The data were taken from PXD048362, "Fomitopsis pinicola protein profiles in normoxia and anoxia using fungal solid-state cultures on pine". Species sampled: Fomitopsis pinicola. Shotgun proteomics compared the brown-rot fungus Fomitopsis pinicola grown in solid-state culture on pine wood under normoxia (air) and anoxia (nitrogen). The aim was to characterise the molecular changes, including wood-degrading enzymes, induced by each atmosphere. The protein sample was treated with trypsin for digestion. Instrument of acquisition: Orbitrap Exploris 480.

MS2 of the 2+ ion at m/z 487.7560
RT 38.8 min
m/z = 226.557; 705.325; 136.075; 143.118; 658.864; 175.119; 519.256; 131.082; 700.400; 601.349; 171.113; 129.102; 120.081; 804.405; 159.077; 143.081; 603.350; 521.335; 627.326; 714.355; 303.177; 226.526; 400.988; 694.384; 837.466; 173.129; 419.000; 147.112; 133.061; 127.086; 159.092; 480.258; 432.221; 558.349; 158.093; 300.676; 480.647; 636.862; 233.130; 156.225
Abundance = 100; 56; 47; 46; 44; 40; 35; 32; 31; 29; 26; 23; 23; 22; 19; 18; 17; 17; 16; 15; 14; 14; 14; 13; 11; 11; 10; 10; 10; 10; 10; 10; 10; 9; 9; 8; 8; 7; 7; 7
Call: GLVWSEQR 0.99
Modifications: none | Chemical formula: C43H67N13O13 | Monoisotopic mass: 973.4981 Da | Explained intensity: 31% | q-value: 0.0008 | Stretches of unproven order: G1-L2
Labelled peaks: y5 at 705.325, a2 at 143.118, y1 at 175.119, y4 at 519.256, b2 at 171.113, y6 at 804.405, y2 at 303.177, immonium W at 159.092, y3 at 432.221, y1-17 at 158.093